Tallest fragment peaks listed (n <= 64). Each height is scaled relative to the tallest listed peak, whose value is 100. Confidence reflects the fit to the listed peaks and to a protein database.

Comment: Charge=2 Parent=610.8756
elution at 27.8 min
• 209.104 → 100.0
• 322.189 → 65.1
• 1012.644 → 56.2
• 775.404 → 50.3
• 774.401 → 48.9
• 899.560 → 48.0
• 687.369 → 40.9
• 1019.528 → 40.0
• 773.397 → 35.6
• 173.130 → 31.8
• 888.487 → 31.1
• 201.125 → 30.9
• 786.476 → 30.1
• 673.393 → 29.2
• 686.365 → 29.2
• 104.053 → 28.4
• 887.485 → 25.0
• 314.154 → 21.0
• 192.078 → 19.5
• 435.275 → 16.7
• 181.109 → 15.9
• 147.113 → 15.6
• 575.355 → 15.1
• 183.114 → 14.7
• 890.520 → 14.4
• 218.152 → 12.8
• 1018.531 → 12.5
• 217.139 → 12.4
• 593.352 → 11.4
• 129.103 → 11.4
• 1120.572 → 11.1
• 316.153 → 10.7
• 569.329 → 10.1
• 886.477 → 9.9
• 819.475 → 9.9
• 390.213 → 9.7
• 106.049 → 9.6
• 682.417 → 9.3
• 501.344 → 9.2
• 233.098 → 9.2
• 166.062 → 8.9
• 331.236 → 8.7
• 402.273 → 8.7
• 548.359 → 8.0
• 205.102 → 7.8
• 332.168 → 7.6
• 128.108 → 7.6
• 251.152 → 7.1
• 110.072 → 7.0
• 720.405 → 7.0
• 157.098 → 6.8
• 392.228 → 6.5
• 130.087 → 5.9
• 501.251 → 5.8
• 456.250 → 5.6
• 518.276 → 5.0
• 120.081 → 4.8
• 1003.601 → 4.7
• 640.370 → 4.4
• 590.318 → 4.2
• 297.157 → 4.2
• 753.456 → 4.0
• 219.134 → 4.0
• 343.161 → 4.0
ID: AHLLLGDVALAK (99%)
Chemical formula: C56H97N15O15; Monoisotopic mass: 1219.7289 Da; Precursor mass error: +6.4 ppm; Order not shown by the fragments: G6-D7
Peak assignments: 209.104 [b2], 322.189 [b3], 1012.644 [y10], 899.560 [y9], 201.125 [y2-NH3], 786.476 [y8], 673.393 [y7], 435.275 [b4], 181.109 [a2], 147.113 [y1], 575.355 [y11 2+], 890.520 [b9], 218.152 [y2], 129.103 [y1-H2O], 819.475 [b8], 501.344 [y5], 331.236 [y3], 402.273 [y4], 548.359 [b5], 251.152 [int HL], 110.072 [immonium H], 720.405 [b7], 130.087 [y1-NH3], 1003.601 [b10], 343.161 [int GDVA]
Probably mixed in: VTMLSPAQGWK [z=2] - 332.168 [b3], 390.213 [y3], 518.276 [y4], 686.365 [y6], 773.397 [y7], 886.477 [y8]

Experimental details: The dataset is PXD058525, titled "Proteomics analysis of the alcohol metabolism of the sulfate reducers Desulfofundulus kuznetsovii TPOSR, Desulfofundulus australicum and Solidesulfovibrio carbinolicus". Experimental condition: material: cells; genotype: wild type; treatment: electron donor: methanol; dose: 20 mM; medium: sulfate basal medium with cobalt and vitamin B12; time: mid-exponential phase. Cleaved with trypsin. Spectra from Orbitrap Exploris 480, fragmentation method HCD.